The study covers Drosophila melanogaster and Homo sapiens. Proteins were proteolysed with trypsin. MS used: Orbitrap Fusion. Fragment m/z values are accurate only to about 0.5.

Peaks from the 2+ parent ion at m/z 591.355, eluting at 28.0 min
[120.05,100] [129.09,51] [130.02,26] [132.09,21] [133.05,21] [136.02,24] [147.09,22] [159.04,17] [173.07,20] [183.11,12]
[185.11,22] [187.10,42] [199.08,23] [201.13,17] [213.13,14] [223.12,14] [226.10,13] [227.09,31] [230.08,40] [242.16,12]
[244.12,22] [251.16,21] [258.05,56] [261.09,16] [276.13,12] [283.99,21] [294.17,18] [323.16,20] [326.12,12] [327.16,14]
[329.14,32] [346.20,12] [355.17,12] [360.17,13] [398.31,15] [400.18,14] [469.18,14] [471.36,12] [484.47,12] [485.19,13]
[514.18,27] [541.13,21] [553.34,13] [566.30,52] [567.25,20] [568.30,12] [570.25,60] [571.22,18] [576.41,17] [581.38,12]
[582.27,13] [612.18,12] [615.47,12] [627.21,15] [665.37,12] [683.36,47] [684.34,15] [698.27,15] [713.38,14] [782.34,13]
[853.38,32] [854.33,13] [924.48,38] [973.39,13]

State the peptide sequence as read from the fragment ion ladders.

Taking the precursor at m/z 591.355 with its charge of 2+, we get a neutral mass of 1180.695 Da.

Reading from the C-terminal end, the y series starts at water plus a proton (19.018):
y1 147.09: +128.07 = K/Q
y2 261.09: +114.00 = N
y3 360.17: +99.08 = V
y5 570.25: +210.08 = a gap that could be L/I + P
y6 683.36: +113.11 = L/I
y7 782.34: +98.98 = V
y8 853.38: +71.04 = A
y9 924.48: +71.10 = A
From the last y ion up to MH+: 257.22 = a gap that could be A + W, or C(+57.02) + P, or E + K/Q, or R + T

b series, N-terminal end first, starting from the mass of a proton (1.007):
b2 258.05: +257.04 = a gap that could be A + W, or C(+57.02) + P, or E + K/Q, or R + T
b3 329.14: +71.09 = A
b4 400.18: +71.04 = A
b6 612.18: +212.00 = a gap that could be D + P, or L/I + V

So far the sequence reads <257.04>AAVL<210.08>VN(K/Q), with masses in place of the unread parts. L stands for leucine or isoleucine, which have the same mass.

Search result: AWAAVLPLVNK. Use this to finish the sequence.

AW accounts for the 257.04 gap (calc. 257.116).
PL accounts for the 210.08 gap (calc. 210.137).
Calculated mass 1180.697 Da; observed 1180.695 Da.

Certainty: very high
Peak annotations: y1-18 129.09 | y1 147.09 | imm. W 159.04 | a2 230.08 | b2 258.05 | y2 261.09 | b3 329.14 | y3 360.17 | b4 400.18 | y5 570.25 | y5 M+1 571.22 | prec-18^2 582.27 | b6 612.18 | y6 683.36 | y6 M+1 684.34 | y7 782.34 | y8 853.38 | y8 M+1 854.33 | y9 924.48